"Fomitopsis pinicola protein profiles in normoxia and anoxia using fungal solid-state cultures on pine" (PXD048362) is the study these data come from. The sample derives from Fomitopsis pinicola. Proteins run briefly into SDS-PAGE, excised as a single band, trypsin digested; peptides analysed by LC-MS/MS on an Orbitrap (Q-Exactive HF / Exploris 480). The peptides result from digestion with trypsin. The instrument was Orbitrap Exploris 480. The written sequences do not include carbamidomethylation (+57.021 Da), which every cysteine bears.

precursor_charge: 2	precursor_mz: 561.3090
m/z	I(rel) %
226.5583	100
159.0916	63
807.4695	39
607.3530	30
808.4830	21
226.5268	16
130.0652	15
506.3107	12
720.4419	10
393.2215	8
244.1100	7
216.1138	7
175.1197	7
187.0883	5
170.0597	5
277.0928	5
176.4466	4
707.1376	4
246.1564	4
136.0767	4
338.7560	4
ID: AGWSLTLFAR (0.99)
Mods: none
Formula: C53H80N14O13
Matched intensity: 51%
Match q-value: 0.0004
Order not shown by the fragments: A1-W3
Marked peaks:
mz,ion
159.0916,Imm-W
807.4695,y7
607.3530,y5
506.3107,y4
720.4419,y6
393.2215,y3
244.1100,internal GW
216.1138,internal GW-CO
175.1197,y1
246.1564,y2